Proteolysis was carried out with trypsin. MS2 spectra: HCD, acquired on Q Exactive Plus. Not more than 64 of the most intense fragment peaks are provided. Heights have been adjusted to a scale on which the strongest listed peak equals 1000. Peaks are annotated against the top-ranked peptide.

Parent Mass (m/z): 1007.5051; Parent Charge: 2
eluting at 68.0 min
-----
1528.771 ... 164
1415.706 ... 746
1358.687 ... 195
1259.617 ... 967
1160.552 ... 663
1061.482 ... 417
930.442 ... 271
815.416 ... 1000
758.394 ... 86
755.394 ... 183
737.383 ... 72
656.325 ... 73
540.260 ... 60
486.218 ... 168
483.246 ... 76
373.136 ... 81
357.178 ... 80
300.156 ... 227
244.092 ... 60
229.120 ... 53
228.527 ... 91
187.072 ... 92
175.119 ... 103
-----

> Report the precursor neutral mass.
2012.996 Da, from (m/z − 1.00728) × 2.

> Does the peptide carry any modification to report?
Nope.

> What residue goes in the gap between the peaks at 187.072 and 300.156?
The observed gap, 113.084, agrees with the residue mass of leucine or isoleucine (L/I), 113.084.

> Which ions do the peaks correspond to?
y1+ = 175.119 | b2+ = 187.072 | internal-LD = 229.120 | b3+ = 300.156 | internal-DALG = 357.178 | b5+ = 486.218 | b7+ = 656.325 | b8-H2O+ = 737.383 | b8+ = 755.394 | y7+ = 758.394 | y8+ = 815.416 | y9+ = 930.442 | y10+ = 1061.482 | y11+ = 1160.552 | y12+ = 1259.617 | y13+ = 1358.687 | y14+ = 1415.706

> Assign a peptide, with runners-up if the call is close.
1. GELDALGVVVMDGPAGATWR 99%